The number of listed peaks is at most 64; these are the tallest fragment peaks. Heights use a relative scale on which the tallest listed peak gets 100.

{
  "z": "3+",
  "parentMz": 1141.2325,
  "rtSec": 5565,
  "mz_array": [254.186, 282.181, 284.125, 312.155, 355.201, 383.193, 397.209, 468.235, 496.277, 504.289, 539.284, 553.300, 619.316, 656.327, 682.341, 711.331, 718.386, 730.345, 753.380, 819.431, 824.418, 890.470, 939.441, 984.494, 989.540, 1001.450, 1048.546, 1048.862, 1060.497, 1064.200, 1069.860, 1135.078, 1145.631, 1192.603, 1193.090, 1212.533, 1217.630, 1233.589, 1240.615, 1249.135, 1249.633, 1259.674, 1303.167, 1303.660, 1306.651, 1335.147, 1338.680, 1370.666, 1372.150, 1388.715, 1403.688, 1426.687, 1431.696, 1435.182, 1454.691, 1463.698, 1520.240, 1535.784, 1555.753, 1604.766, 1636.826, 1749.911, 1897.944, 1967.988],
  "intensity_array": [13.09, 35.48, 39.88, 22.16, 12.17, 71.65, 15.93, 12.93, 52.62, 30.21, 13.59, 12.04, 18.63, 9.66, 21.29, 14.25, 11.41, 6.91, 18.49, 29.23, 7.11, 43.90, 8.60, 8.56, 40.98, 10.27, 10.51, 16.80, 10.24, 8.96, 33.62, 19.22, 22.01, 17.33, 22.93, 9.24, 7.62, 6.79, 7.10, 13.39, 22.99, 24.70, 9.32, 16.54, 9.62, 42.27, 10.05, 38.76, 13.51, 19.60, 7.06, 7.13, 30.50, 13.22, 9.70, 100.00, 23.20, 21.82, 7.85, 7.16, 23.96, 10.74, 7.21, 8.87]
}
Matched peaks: 504.289 y4, 619.316 y5 +D, 718.386 y6 +V, 819.431 y7 +T, 890.470 y8 +A, 989.540 y9 +V, 1145.631 y11 +GV, 1259.674 y12 +N, 1388.715 y13 +E, 1535.784 y14 +F, 1636.826 y15 +T, 1749.911 y16 +L, 1967.988 y18 +AM[Oxidation], 984.494 y18++, 1135.078 y21++ +TSL, 1192.603 y22++ +D, 1249.135 y23++ +I, 1306.651 y24++ +D, 1335.147 y25++ +G, 1370.666 y26++ +A, 1435.182 y27++ +E, 1463.698 y28++ +G, 1520.240 y29++ +I, 1555.753 y30++ +A, 1069.860 y31+++ +P, 312.155 b3 +VDP, 383.193 b4 +A, 496.277 b5 +I, 553.300 b6 +G, 682.341 b7 +E, 753.380 b8 +A, 1454.691 b15, 1240.615 y23-NH3++, 1303.167 y25-CH4SO++, 1338.680 y26-CH4SO++, 1426.687 y27-NH3++, 355.201 a4, 282.181 internal-PAI, 284.125 internal-DPA, 397.209 internal-DPAI, 539.284 internal-PAIGEA, 1249.633 y23++ M+1, 1303.660 y25-CH4SO++ M+1
Peptide: VDPAIGEAGDIDTSLAM[Oxidation]LTFENGVVATVDNSRK
Conf.: very strong, 99%
Competing matches: nothing close
PTMs: oxidation on M17; Chemical formula: C145H237N39O54S; Theoretical neutral mass: 3420.6719 Da; Source protein: Inositol 2-dehydrogenase (Esi_0022_0162, D8LIK6); Organism: Ectocarpus siliculosus; Observed mass: 3420.676 Da; Order taken from the database: V1-D2, T13-L15, A16-M17, G23-V24, N30-K33

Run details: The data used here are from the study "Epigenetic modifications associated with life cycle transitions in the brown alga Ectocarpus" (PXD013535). The biological material was derived from Ectocarpus siliculosus. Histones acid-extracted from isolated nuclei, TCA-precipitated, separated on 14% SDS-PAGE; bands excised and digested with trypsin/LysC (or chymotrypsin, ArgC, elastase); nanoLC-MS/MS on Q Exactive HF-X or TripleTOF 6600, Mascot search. The sample: strain: Ec32; material: histones from isolated nuclei; extract: acid-extracted histones, SDS-PAGE gel band, protease digest. The sample was digested using trypsin. Setup: Q Exactive HF-X, HCD.